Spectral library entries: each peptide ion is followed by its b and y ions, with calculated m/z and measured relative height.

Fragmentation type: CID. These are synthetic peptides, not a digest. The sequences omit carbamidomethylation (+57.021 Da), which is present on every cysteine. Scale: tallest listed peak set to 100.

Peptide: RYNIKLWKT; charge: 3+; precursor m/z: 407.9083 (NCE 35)
120.066 3 y1
248.160 2 y2
274.153 3 b4++
320.172 2 b2
338.200 3 b5++
394.742 9 b6++
434.240 13 y3
487.782 11 b7++
547.299 33 b4
551.830 100 b8++
675.419 8 y5
788.503 3 y6
974.557 2 b7

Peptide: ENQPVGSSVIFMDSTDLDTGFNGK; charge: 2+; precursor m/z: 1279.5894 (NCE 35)
465.246 2 y4
522.267 9 y5
568.273 3 b5
623.315 19 y6
625.294 2 b6
712.326 2 b7
738.342 17 y7
799.358 2 b8
851.426 15 y8
880.414 6 y16++
898.427 6 b9
966.453 14 y9
967.446 5 y18++
995.957 5 y19++
1011.511 16 b10
1067.500 9 y10
1094.017 67 y21++
1154.532 28 y11
1158.047 7 y22++
1158.579 17 b11
1269.559 21 y12
1289.620 3 b12
1400.600 40 y13
1404.646 8 b13
1491.678 2 b14
1547.668 100 y14
1592.726 2 b15
1660.752 49 y15
1707.753 5 b16
1759.821 10 y16
1820.837 6 b17
1846.853 12 y17
1933.885 7 y18
1935.864 8 b18
1990.906 26 y19

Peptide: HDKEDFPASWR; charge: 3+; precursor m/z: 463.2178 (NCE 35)
175.119 2 y1
253.093 7 b2
308.664 100 y5++
313.132 21 b5++
361.198 11 y2
381.188 3 b3
382.198 20 y6++
386.667 65 b6++
435.193 14 b7++
448.230 32 y3
510.231 4 b4
514.228 1 b9++
519.267 44 y4
568.280 2 y9++
607.267 16 b10++
616.320 98 y5
625.258 22 b5
763.389 14 y6
772.326 35 b6

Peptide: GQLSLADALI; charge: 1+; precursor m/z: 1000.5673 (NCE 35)
499.287 3 b5
570.325 7 b6
615.371 1 y6
685.352 7 b7
702.403 5 y7
756.389 43 b8
815.487 6 y8
869.473 100 b9

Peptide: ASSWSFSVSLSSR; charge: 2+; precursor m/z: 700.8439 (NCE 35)
246.108 2 b3
262.151 11 y2
349.183 28 y3
368.203 4 y7++
432.188 4 b4
441.738 3 y8++
462.267 28 y4
485.254 3 y9++
519.220 10 b5
549.299 100 y5
578.293 20 y10++
621.809 25 y11++
648.367 47 y6
665.325 10 y12++
666.288 19 b6
735.400 76 y7
753.320 8 b7
852.389 21 b8
882.468 64 y8
939.421 8 b9
969.500 73 y9
1052.505 8 b10
1139.537 6 b11
1155.579 9 y10
1226.569 3 b12
1242.611 5 y11

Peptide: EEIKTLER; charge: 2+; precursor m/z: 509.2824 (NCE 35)
175.119 2 y1
259.092 3 b2
304.162 1 y2
323.698 2 y5++
372.177 2 b3
380.240 11 y6++
417.246 4 y3
444.761 2 y7++
500.271 100 b4
518.293 12 y4
646.388 6 y5
759.472 5 y6

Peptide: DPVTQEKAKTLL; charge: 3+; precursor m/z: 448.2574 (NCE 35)
132.102 2 y1
213.087 12 b2
245.186 2 y2
312.155 12 b3
337.234 2 y6++
401.755 5 y7++
413.203 11 b4
435.222 1 b8++
465.785 4 y8++
474.329 2 y4
516.308 68 y9++
541.262 1 b5
545.366 5 y5
549.793 5 b10++
565.843 100 y10++
606.335 22 b11++
614.369 10 y11++
670.304 1 b6

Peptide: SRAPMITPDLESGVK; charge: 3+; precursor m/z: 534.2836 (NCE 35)
315.178 3 b3
328.681 4 b6++
379.205 65 b7++
390.235 2 y4
422.724 100 y8++
427.731 2 b8++
473.248 18 y9++
485.245 2 b9++
519.277 5 y5
543.271 5 b5
606.308 2 b11++
632.361 2 y6
656.355 13 b6
678.335 1 b13++
679.355 2 y13++
727.869 10 b14++
747.388 3 y7
757.403 36 b7
844.441 45 y8
945.489 4 y9

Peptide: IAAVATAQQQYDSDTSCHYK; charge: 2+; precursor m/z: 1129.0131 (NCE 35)
355.234 3 b4
426.271 4 b5
447.235 9 y3
527.319 10 b6
598.356 7 b7
607.266 15 y4
694.298 16 y5
702.280 16 y11++
726.414 22 b8
766.310 7 y12++
795.345 91 y6
830.339 7 y13++
854.473 33 b9
865.857 7 y14++
910.372 42 y7
916.381 19 y15++
951.900 31 y16++
974.429 4 b18++
982.532 22 b10
997.404 98 y8
1001.434 37 y17++
1036.953 66 y18++
1055.960 13 b19++
1072.471 13 y19++
1112.431 48 y9
1145.595 10 b11
1260.622 24 b12
1275.495 100 y10
1347.654 3 b13
1403.553 49 y11
1462.681 22 b14
1531.612 37 y12
1563.729 4 b15
1650.761 4 b16
1659.670 51 y13
1730.708 34 y14
1831.755 34 y15
1902.792 10 y16
1947.850 6 b18

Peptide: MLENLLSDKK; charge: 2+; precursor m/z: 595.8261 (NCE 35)
245.132 24 b2
275.208 51 y2
374.174 12 b3
390.235 8 y3
409.243 2 y7++
473.764 26 y8++
477.267 44 y4
488.217 8 b4
522.773 2 b9++
530.306 51 y9++
590.351 16 y5
601.301 8 b5
703.435 21 y6
714.385 17 b6
801.417 6 b7
817.478 60 y7
916.444 39 b8
946.520 100 y8
1044.539 7 b9
1059.604 18 y9

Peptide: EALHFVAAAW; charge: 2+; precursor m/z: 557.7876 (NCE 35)
205.097 48 y1
276.134 41 y2
347.171 6 y3
418.208 11 y4
420.224 4 b8++
455.743 10 b9++
517.277 1 y5
598.298 1 b5
697.367 14 b6
768.404 12 b7
839.441 49 b8
910.478 100 b9

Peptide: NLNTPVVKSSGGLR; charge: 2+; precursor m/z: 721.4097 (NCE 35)
228.134 6 b2
342.177 5 b3
402.246 4 y4
443.225 12 b4
489.278 5 y5
500.301 24 y10++
550.825 11 y11++
576.310 25 y6
577.812 2 b12++
607.846 36 y12++
634.354 2 b13++
639.346 3 b6
664.388 14 y13++
704.405 42 y7
738.414 2 b7
803.473 15 y8
902.542 5 y9
953.541 1 b9
999.595 100 y10
1100.642 17 y11
1214.685 14 y12

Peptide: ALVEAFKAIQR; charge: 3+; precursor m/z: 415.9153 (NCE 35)
185.128 9 b2
284.197 2 b3
381.735 1 y6++
481.775 13 y8++
487.299 2 y4
531.309 100 y9++
587.851 2 y10++